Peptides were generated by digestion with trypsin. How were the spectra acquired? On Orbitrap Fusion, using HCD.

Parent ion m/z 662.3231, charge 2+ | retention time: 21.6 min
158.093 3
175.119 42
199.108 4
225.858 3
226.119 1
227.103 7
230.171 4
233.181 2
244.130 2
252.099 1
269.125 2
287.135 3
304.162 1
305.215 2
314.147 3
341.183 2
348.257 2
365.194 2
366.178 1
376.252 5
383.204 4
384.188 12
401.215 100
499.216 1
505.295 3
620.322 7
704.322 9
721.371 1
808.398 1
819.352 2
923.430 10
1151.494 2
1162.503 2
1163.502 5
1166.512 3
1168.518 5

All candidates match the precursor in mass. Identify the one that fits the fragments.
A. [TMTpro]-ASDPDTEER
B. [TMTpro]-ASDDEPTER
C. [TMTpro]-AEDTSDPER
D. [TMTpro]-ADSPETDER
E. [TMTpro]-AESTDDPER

Answer C: [TMTpro]-AEDTSDPER. Ion matches (b and y): 3 for A, 3 for B, 11 for C, 3 for D and 8 for E.

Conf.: 0.99
Peak identities:
ion	m/z
y1	175.119
y2	304.162
y3	401.215
y6	704.322
y7	819.352
b1	376.252
b2	505.295
b3	620.322
b4	721.371
b5	808.398
b6	923.430
y1-NH3	158.093
y2-NH3	287.135
y3-H2O	383.204
y3-NH3	384.188
y4-NH3	499.216
a1	348.257
int(PE-CO)	199.108
int(PE)	227.103
tag ion	305.215